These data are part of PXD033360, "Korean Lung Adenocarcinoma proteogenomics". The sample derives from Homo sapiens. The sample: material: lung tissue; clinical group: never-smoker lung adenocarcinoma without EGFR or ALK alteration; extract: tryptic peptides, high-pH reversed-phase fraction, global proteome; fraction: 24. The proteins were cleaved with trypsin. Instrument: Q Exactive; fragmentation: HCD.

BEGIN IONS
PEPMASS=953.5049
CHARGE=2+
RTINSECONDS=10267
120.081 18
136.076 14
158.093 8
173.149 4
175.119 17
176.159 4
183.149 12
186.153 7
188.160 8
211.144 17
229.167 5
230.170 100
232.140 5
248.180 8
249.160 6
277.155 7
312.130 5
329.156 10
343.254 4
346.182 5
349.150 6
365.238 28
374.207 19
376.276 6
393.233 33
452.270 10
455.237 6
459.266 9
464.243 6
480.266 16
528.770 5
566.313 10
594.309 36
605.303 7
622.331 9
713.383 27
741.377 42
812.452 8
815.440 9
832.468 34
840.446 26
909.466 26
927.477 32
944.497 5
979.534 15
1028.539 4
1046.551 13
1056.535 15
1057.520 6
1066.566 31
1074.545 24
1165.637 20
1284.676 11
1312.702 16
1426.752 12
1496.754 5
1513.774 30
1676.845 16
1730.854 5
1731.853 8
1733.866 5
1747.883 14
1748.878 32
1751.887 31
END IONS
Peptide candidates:
- [TMT6plex]-YSNFVSFPLYLNGR, confident
Mods: a TMT 6/10/11-plex tag on the N-terminus; Elemental formula: C88[13C]4H133N20[15N]O23; Monoisotopic mass: 1904.9988 Da; Bonds covered: 12 of 13; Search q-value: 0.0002; Protein match: Heat shock protein 75 kDa, mitochondrial (TRAP1, Q12931); Order not fixed by the main ion series: P8-L9
Peak annotations:
- 120.081: immonium F
- 136.076: immonium Y
- 158.093: y1-NH3
- 175.119: y1
- 183.149: PL-CO internal
- 211.144: PL internal
- 230.170: tag ion
- 232.140: y2
- 249.160: LY-CO internal
- 277.155: LY internal
- 329.156: y3-NH3
- 346.182: y3
- 349.150: SNF internal
- 365.238: a1
- 374.207: PLY internal
- 393.233: b1
- 452.270: a2
- 459.266: y4
- 480.266: b2
- 566.313: a3
- 594.309: b3
- 605.303: y5-NH3
- 622.331: y5
- 713.383: a4
- 741.377: b4
- 812.452: a5
- 815.440: y7-NH3
- 832.468: y7
- 840.446: b5
- 909.466: b6-H2O
- 927.477: b6
- 944.497: precursor-H2O²⁺
- 979.534: y8
- 1046.551: a7
- 1056.535: b7-H2O
- 1057.520: b7-NH3
- 1066.566: y9
- 1074.545: b7
- 1165.637: y10
- 1284.676: b9
- 1312.702: y11
- 1426.752: y12
- 1496.754: y13-NH3
- 1513.774: y13